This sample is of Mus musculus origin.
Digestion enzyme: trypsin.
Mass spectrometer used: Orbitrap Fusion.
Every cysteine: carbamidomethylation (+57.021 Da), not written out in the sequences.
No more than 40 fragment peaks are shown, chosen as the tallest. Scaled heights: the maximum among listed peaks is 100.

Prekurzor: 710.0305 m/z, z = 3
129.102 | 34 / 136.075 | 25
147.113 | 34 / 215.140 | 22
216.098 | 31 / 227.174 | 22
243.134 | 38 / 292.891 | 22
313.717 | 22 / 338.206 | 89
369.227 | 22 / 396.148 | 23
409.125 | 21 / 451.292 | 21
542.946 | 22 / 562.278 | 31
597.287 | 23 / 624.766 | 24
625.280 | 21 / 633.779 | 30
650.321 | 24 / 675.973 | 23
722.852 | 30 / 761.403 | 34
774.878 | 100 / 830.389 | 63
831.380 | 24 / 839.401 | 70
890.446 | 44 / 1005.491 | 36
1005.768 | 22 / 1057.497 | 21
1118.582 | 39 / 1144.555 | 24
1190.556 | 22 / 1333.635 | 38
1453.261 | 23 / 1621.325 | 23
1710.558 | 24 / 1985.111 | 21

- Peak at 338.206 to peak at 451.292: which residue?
  Delta = 113.086; match: leucine or isoleucine (L/I) (residue mass 113.084).

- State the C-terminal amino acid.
  Lysine, i.e. K.

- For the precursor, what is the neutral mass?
  First m/z − 1.00728, then × 3: 2127.070 Da.

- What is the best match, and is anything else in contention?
  [Gln->pyro-Glu]-QLLLESQSQLDEAKSEAQK (99%)

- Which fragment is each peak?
  y1-H2O (129.102) | y1 (147.113) | int LE-CO (215.140) | int SQ (216.098) | int LL (227.174) | int LE (243.134) | b3 (338.206) | b4 (451.292) | y5 (562.278) | y13-NH3^2 (722.852) | y7 (761.403) | y14^2 (774.878) | y15-H2O^2 (830.389) | y15^2 (839.401) | y8 (890.446) | y9 (1005.491) | y10 (1118.582) | y12 (1333.635)

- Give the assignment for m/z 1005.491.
  m/z 1005.491: y9, the last 9 residues (DEAKSEAQK), charge 1+.

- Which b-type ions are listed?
  b3 and b4.